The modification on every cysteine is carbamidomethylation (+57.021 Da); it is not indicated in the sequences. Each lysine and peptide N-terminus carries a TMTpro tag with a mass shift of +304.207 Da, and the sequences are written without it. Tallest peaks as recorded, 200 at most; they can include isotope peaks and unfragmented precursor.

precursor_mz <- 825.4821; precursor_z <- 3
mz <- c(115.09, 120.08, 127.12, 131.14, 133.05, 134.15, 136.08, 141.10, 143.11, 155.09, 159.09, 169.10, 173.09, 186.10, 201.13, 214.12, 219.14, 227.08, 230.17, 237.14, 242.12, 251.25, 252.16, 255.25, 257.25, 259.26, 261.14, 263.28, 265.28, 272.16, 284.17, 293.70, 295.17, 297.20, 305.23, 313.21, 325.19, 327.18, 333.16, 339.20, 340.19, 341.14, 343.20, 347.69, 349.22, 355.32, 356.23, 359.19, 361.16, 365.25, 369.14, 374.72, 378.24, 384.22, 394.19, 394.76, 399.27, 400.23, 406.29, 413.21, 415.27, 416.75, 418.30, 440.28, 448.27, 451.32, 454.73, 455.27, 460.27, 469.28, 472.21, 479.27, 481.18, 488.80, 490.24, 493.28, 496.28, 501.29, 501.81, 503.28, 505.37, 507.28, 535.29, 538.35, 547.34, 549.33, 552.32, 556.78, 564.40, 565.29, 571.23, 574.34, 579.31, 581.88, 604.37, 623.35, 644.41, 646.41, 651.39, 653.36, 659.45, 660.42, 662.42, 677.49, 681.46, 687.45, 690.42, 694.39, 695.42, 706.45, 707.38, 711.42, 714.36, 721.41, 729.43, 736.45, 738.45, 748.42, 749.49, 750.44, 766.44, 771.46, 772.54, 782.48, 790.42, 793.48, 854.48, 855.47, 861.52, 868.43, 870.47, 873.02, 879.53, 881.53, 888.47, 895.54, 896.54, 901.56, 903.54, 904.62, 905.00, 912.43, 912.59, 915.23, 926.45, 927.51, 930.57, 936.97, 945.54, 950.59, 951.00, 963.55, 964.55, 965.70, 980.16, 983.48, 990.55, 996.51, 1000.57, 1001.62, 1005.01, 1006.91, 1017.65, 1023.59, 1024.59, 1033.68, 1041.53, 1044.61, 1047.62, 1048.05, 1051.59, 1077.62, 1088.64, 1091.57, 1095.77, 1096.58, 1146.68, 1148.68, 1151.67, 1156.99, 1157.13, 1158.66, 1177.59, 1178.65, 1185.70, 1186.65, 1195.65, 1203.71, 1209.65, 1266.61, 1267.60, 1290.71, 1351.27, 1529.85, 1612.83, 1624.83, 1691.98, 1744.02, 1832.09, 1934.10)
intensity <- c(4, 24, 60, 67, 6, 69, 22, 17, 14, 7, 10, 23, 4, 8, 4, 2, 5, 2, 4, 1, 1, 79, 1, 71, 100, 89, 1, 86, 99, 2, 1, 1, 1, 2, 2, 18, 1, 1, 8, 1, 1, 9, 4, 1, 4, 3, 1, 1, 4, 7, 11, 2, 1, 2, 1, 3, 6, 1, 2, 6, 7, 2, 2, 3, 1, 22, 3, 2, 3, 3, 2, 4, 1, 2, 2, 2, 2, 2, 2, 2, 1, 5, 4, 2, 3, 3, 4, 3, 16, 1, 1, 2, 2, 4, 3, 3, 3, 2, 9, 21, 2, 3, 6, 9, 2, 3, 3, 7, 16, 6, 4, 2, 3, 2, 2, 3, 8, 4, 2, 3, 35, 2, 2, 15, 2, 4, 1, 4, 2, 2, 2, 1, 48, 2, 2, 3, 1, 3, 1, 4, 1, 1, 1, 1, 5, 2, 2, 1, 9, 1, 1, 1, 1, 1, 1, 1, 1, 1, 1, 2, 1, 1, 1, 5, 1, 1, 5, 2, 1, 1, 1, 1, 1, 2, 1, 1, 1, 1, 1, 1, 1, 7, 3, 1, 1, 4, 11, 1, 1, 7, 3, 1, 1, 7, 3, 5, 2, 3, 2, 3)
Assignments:
- y1, 451.32
- y2, 564.40
- y4, 782.48
- y5, 945.54
- y6, 1044.61
- y7, 1158.66
- b3, 653.36
- b4, 766.44
- b5, 879.53
- b7, 1047.62
- b8, 1146.68
- b9, 1203.71
- y13-NH3, 1691.98
- b4-H2O, 748.42
- b5-H2O, 861.52
- b9-H2O, 1185.70
- a4, 738.45
- imm. F, 120.08
- imm. Y, 136.08
- reporter, 127.12
- reporter, 131.14
- reporter, 134.15
Interpretation: SFNLIPAVGLNVYSMLK
Probability correct: 99%
Also possible: none
Bonds covered: 12 of 16
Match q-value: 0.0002

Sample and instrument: Sample from Cricetulus griseus. Recorded for this sample: run type: fraction series; strain: CHO-K1 GS; material: cells; extract: tryptic peptides, high pH reversed-phase fraction; fraction: fraction 4. The digestion used trypsin. Run on timsTOF Pro.